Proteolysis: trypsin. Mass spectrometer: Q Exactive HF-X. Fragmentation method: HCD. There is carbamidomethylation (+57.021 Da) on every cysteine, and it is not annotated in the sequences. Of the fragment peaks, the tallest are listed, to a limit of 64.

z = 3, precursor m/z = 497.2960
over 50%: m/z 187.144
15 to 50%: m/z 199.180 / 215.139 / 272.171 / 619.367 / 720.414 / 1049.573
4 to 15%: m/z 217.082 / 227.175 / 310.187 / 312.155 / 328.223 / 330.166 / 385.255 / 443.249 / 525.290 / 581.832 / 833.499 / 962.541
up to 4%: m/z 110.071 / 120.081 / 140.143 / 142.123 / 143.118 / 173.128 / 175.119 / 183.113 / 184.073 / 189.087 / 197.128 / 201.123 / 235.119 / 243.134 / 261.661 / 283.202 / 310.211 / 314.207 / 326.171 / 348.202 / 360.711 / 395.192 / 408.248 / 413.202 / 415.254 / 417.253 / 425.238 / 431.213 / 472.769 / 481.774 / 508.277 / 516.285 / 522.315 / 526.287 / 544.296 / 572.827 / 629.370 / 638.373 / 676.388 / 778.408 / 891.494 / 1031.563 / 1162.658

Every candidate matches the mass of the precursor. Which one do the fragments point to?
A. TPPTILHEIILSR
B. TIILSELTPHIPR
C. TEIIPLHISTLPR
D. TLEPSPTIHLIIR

TIILSELTPHIPR (B). How many b and y ions does each candidate match? 1 for A, 20 for B, 3 for C and 3 for D.

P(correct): 99%
Interpreted peaks: 187.144 is a2; 619.367 is y5; 215.139 is b2; 199.180 is int II-CO; 1049.573 is y9; 720.414 is y6; 272.171 is y2; 525.290 is y9++; 833.499 is y7; 310.187 is y5++; 227.175 is int II; 330.166 is int LSE; 217.082 is int SE; 581.832 is y10++; 962.541 is y8; 328.223 is b3; 385.255 is y3; 312.155 is int LSE-H2O; 443.249 is int ILSE; 261.661 is y4++; 235.119 is int PH; 431.213 is int SELT; 522.315 is y4; 638.373 is y11++; 360.711 is y6++; 201.123 is int LS; 516.285 is y9-H2O++; 472.769 is y8-H2O++; 175.119 is y1; 189.087 is int SE-CO; 572.827 is y10-H2O++; 1162.658 is y10; 481.774 is y8++; 417.253 is y7++; 173.128 is int LS-CO; 314.207 is int ILS; 183.113 is int LS-H2O; 348.202 is int PHI; 310.211 is b3-H2O; 197.128 is b2-H2O; 629.370 is y11-H2O++; 1031.563 is y9-H2O; 243.134 is int EL; 408.248 is y7-H2O++; 110.071 is immonium H